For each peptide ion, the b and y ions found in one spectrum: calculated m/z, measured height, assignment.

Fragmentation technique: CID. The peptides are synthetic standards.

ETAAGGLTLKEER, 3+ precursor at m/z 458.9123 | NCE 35
(175.119,7) <y1>
(217.106,5) <y3^2>
(231.098,5) <b2>
(281.153,13) <y4^2>
(302.135,2) <b3>
(304.162,13) <y2>
(337.695,12) <y5^2>
(388.219,70) <y6^2>
(430.193,17) <b5>
(433.204,18) <y3>
(444.761,60) <y7^2>
(473.272,235) <y8^2>
(487.215,4) <b6>
(501.783,999) <y9^2>
(537.301,200) <y10^2>
(572.820,125) <y11^2>
(600.299,8) <b7>
(623.344,5) <y12^2>
(674.383,6) <y5>
(701.346,1) <b8>
(775.431,2) <y6>
(814.430,1) <b9>
(1002.558,1) <y9>

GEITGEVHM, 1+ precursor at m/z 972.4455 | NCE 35
(287.117,146) <y2>
(300.155,6) <b3>
(386.186,154) <y3>
(401.203,26) <b4>
(458.225,4) <b5>
(515.228,20) <y4>
(572.250,115) <y5>
(587.267,69) <b6>
(673.297,268) <y6>
(686.336,191) <b7>
(786.381,247) <y7>
(823.394,999) <b8>
(915.424,3) <y8>

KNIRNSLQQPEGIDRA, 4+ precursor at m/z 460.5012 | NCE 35
(171.448,9) <b4^3>
(181.095,2) <y3^2>
(209.463,6) <b5^3>
(237.637,17) <y4^2>
(243.145,2) <b2>
(246.156,11) <y2>
(266.148,59) <y5^2>
(276.168,1) <b7^3>
(313.690,6) <b5^2>
(330.669,1) <y6^2>
(356.229,18) <b3>
(357.206,5) <b6^2>
(361.540,385) <b9^3>
(379.196,756) <y7^2>
(393.891,3) <b10^3>
(413.748,53) <b7^2>
(443.225,25) <y8^2>
(474.267,58) <y4>
(477.778,166) <b8^2>
(493.607,44) <b13^3>
(495.259,1) <y13^3>
(507.254,2) <y9^2>
(512.330,3) <b4>
(531.289,794) <y5>
(541.807,999) <b9^2>
(583.983,30) <b15^3>
(590.333,67) <b10^2>
(607.312,2) <y11^2>
(626.373,11) <b5>
(654.855,179) <b11^2>
(660.331,40) <y6>
(664.334,1) <y12^2>
(683.365,146) <b12^2>
(742.384,1) <y13^2>
(757.384,92) <y7>
(797.421,1) <b14^2>
(798.926,1) <y14^2>
(826.489,2) <b7>
(875.471,1) <b15^2>
(885.442,1) <y8>
(954.548,3) <b8>
(1082.607,1) <b9>

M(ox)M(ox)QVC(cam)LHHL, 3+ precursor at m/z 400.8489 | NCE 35
(132.102,74) <y1>
(135.084,3) <y2^2>
(260.156,71) <y4^2>
(269.161,185) <y2>
(295.078,121) <b2>
(340.171,169) <y5^2>
(389.705,999) <y6^2>
(406.220,114) <y3>
(423.137,83) <b3>
(453.734,377) <y7^2>
(466.693,64) <b7^2>
(519.304,345) <y4>
(522.205,338) <b4>
(527.252,257) <y8^2>
(535.222,472) <b8^2>
(679.334,135) <y5>
(682.236,95) <b5>
(778.403,5) <y6>
(795.320,11) <b6>
(932.379,18) <b7>

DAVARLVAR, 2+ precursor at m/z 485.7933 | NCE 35
(175.119,50) <y1>
(187.071,27) <b2>
(229.658,1) <y4^2>
(246.156,17) <y2>
(257.143,1) <b5^2>
(286.140,19) <b3>
(307.708,5) <y5^2>
(313.685,2) <b6^2>
(343.227,13) <y6^2>
(345.224,19) <y3>
(357.177,3) <b4>
(363.219,1) <b7^2>
(392.761,25) <y7^2>
(428.280,999) <y8^2>
(458.309,52) <y4>
(513.278,19) <b5>
(614.410,1) <y5>
(626.362,17) <b6>
(685.447,4) <y6>
(725.430,46) <b7>
(784.515,1) <y7>
(796.468,91) <b8>

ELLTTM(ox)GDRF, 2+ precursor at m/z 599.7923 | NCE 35
(243.134,173) <b2>
(321.139,11) <y5^2>
(322.187,166) <y2>
(356.218,91) <b3>
(371.663,55) <y6^2>
(422.187,320) <y7^2>
(437.214,63) <y3>
(457.266,61) <b4>
(478.729,630) <y8^2>
(494.236,596) <y4>
(517.253,200) <b9^2>
(535.271,31) <y9^2>
(641.271,452) <y5>
(705.349,45) <b6>
(742.319,816) <y6>
(762.370,10) <b7>
(843.367,999) <y7>
(877.397,50) <b8>
(956.451,355) <y8>
(1033.498,35) <b9>
(1069.535,3) <y9>

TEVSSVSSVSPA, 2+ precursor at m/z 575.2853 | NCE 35
(187.108,188) <y2>
(231.098,50) <b2>
(274.140,195) <y3>
(330.166,107) <b3>
(373.208,50) <y4>
(460.240,228) <y5>
(504.230,136) <b5>
(547.272,999) <y6>
(603.298,277) <b6>
(646.341,35) <y7>
(690.330,150) <b7>
(733.373,42) <y8>
(777.362,19) <b8>
(820.405,80) <y9>
(876.431,267) <b9>
(919.473,8) <y10>
(963.463,491) <b10>
(1048.516,13) <y11>

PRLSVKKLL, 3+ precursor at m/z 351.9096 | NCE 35
(127.584,6) <b2^2>
(132.102,237) <y1>
(184.126,14) <b3^2>
(187.144,4) <y3^2>
(227.642,134) <b4^2>
(245.186,61) <y2>
(251.192,58) <y4^2>
(254.161,262) <b2>
(277.176,45) <b5^2>
(300.726,118) <y5^2>
(341.224,61) <b6^2>
(344.242,35) <y6^2>
(367.245,44) <b3>
(373.281,140) <y3>
(400.784,49) <y7^2>
(405.271,603) <b7^2>
(454.277,430) <b4>
(461.813,999) <b8^2>
(478.834,53) <y8^2>
(501.376,371) <y4>
(553.346,203) <b5>
(600.444,34) <y5>
(681.441,364) <b6>
(687.476,15) <y6>
(800.560,1) <y7>
(809.536,3) <b7>